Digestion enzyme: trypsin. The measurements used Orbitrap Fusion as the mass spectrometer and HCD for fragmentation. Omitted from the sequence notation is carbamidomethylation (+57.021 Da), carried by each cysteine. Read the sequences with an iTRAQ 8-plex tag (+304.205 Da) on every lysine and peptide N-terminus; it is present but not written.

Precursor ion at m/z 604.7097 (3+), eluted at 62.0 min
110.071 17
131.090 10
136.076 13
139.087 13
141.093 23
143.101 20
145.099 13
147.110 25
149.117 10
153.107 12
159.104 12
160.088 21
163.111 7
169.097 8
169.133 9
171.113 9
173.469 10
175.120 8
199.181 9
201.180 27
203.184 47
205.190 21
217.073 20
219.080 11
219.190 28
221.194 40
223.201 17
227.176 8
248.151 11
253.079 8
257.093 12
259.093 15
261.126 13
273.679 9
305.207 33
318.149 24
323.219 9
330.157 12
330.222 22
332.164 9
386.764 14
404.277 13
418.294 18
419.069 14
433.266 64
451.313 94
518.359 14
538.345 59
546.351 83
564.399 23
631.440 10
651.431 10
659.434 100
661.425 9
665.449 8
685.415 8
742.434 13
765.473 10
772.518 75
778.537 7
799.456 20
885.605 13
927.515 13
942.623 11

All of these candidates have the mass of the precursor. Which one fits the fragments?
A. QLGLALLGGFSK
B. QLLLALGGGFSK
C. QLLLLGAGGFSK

Answer: C (QLLLLGAGGFSK). How many b and y ions match? 7 for A, 9 for B and 12 for C.

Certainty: 99%
Ion assignments: 659.434 [b3], 451.313 [y1], 546.351 [b2], 772.518 [b4], 433.266 [b1], 538.345 [y2], 799.456 [y5], 518.359 [a2], 885.605 [b5], 927.515 [y7], 742.434 [y4], 942.623 [b6], 631.440 [a3], 199.181 [int. LL-CO], 171.113 [int. LG], 685.415 [y3], 227.176 [int. LL]